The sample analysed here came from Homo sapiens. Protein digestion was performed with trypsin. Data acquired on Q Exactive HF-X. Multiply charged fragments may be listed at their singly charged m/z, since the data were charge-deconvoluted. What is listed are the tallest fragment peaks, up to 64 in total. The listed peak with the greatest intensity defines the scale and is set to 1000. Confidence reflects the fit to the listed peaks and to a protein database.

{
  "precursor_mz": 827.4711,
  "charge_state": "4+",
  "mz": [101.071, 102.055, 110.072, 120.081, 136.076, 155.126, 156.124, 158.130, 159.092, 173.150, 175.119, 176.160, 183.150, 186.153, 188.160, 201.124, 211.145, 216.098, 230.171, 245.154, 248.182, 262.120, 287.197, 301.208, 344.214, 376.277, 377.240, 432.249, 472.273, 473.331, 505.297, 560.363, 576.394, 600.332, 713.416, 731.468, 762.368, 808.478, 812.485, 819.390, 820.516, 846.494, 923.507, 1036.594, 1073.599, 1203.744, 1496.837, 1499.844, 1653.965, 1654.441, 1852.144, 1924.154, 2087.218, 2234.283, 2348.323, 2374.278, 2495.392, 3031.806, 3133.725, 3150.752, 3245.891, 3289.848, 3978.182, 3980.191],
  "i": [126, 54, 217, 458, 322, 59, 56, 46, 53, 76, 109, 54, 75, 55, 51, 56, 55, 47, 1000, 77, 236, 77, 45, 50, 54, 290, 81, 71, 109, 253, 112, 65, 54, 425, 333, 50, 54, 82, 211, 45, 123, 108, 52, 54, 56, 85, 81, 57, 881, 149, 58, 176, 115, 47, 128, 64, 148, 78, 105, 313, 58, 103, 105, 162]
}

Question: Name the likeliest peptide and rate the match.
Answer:
#1 [TMT6plex]-GGQQLVFNFYSFK[TMT6plex]ENRLPFSIK[TMT6plex] [confident]

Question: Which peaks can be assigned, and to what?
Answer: immonium Q = 101.071, immonium E = 102.055, immonium F = 120.081, immonium Y = 136.076, whole tag = 230.171, b2 = 344.214, y1 = 376.277, b3 = 472.273, y3 = 576.394, b4 = 600.332, b5 = 713.416, b6 = 812.485, y5 = 820.516, b8 = 1073.599, y8 = 1203.744, y12 = 1924.154, y13 = 2087.218, y14 = 2234.283, y15 = 2348.323, b16 = 2374.278, y16 = 2495.392